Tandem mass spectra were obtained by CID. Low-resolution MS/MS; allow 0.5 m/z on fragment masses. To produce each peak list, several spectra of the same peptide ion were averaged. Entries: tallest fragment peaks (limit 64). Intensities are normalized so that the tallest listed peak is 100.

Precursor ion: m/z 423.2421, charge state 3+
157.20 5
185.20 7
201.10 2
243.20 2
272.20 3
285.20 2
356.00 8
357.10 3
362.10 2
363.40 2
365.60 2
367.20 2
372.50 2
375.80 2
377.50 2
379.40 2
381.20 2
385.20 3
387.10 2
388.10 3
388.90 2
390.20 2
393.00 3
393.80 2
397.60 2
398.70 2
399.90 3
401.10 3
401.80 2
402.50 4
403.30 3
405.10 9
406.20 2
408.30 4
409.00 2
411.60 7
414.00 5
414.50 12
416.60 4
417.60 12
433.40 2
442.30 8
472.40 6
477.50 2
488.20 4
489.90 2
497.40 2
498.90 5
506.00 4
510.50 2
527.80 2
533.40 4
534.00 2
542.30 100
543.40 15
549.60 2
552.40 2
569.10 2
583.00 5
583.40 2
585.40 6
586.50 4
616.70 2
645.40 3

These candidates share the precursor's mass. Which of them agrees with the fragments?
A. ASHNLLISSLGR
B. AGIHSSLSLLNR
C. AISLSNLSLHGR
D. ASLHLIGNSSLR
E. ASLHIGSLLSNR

The peptide is AISLSNLSLHGR (C). b and y ion matches: 0 for A, 6 for B, 11 for C, 4 for D and 6 for E.

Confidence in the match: secure
Peak assignments: 272.20: b3+ | 356.00: y10-H2O+++ | 417.60: p-H2O+++ | 442.30: y8++ | 472.40: b5+ | 542.30: y10++